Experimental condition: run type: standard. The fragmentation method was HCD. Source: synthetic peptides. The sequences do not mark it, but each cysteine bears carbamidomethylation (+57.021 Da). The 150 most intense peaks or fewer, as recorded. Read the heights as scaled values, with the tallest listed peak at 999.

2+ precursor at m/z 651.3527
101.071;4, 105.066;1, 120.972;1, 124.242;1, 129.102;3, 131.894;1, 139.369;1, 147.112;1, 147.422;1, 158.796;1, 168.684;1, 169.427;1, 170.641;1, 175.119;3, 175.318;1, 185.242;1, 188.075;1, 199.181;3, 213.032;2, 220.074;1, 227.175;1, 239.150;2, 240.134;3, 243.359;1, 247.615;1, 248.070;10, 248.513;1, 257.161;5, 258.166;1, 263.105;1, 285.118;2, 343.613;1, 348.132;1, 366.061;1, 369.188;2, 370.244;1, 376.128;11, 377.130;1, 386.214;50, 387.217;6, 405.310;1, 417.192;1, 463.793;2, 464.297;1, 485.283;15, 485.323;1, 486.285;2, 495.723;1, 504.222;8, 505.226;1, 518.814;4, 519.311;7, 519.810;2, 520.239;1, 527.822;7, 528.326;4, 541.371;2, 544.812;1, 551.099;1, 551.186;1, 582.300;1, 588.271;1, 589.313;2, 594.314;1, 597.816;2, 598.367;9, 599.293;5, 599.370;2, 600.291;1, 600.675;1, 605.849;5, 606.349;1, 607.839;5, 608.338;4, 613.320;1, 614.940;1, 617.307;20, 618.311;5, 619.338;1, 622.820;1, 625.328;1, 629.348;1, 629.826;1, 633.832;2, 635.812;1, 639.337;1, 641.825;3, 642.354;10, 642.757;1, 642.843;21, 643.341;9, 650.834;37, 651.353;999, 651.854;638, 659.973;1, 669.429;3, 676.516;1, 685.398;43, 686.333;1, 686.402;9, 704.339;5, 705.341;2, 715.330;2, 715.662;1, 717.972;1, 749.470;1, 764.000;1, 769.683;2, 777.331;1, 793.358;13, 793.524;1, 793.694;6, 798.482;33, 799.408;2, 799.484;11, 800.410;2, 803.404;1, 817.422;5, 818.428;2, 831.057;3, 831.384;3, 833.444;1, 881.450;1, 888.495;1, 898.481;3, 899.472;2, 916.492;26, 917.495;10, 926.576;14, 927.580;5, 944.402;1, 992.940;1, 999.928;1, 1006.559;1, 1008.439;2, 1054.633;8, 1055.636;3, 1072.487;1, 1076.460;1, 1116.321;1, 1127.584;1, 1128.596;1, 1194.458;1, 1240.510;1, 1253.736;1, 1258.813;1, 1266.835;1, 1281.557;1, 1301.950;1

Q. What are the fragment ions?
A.
175.119 y1
386.214 y3
485.283 y4
598.367 y5
685.398 y6
798.482 y7
926.576 y8
463.793 y8 2+
1054.633 y9
527.822 y9 2+
607.839 y10 2+
248.070 b2
376.128 b3
504.222 b4
617.307 b5
704.339 b6
817.422 b7
916.492 b8
1127.584 b10
369.188 y3-NH3
518.814 y9-H2O 2+
519.311 y9-NH3 2+
599.293 b5-H2O
686.333 b6-H2O
799.408 b7-H2O
898.481 b8-H2O
899.472 b8-NH3
220.074 a2
348.132 a3
589.313 a5
888.495 a8
642.354 precursor-H2O 2+
642.843 precursor-NH3 2+
651.353 precursor 2+
257.161 internal QK
370.244 internal QKL
417.192 internal CQK
101.071 imm(Q)
258.166 internal QK 13C
377.130 b3 13C
387.217 y3 13C
464.297 y8 2+ 13C
486.285 y4 13C
505.226 b4 13C
519.810 y9-NH3 2+ 13C
528.326 y9 2+ 13C
599.370 y5 13C
600.291 b5-H2O 13C
608.338 y10 2+ 13C
618.311 b5 13C
643.341 precursor-NH3 2+ 13C
651.854 precursor 2+ 13C
686.402 y6 13C
705.341 b6 13C
799.484 y7 13C
800.410 b7-H2O 13C
818.428 b7 13C
917.495 b8 13C
927.580 y8 13C
1055.636 y9 13C
1128.596 b10 13C

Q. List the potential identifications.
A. SCQKLSLVPNR
Posterior probability: 99%
Other possibilities: none close

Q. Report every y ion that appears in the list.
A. y1, y3, y4, y5, y6, y7, y8, y9 and y10.

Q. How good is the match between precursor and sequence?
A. With a calculated m/z of 651.3534, the error comes to -1.0 ppm.